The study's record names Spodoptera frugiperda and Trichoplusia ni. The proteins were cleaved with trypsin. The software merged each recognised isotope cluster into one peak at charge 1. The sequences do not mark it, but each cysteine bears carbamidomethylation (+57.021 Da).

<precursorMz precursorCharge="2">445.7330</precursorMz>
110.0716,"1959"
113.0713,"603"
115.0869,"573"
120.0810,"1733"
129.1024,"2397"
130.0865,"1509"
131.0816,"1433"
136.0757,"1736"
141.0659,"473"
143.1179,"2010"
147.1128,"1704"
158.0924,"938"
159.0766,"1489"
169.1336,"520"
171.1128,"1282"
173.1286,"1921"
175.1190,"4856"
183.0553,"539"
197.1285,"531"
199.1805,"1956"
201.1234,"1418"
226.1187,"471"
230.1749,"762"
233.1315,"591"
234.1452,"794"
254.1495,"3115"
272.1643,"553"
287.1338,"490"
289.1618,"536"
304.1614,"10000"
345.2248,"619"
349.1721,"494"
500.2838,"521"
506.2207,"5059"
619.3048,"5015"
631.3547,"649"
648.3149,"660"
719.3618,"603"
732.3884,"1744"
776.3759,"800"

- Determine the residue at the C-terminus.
  It is arginine (R).

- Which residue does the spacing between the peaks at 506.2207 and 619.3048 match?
  The residue matching the gap of 113.0841 is leucine or isoleucine (L/I), residue mass 113.0841.

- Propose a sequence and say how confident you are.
  ASLISDER, 99%

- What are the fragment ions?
  175.1190 -> y1 | 304.1614 -> y2 | 506.2207 -> y4 | 619.3048 -> y5 | 732.3884 -> y6 | 159.0766 -> b2 | 158.0924 -> y1-NH3 | 287.1338 -> y2-NH3 | 141.0659 -> b2-H2O | 254.1495 -> b3-H2O | 131.0816 -> a2 | 173.1286 -> internal SL-CO | 201.1234 -> internal SL

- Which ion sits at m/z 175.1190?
  m/z 175.1190, ion y1, the last residue (R), charge 1+.

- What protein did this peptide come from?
  SFRICE_024677 (SFRICE_024677, A0A2H1X3W3, Spodoptera frugiperda), residues 1563 to 1570; the same sequence is also encoded elsewhere (other genes: 1).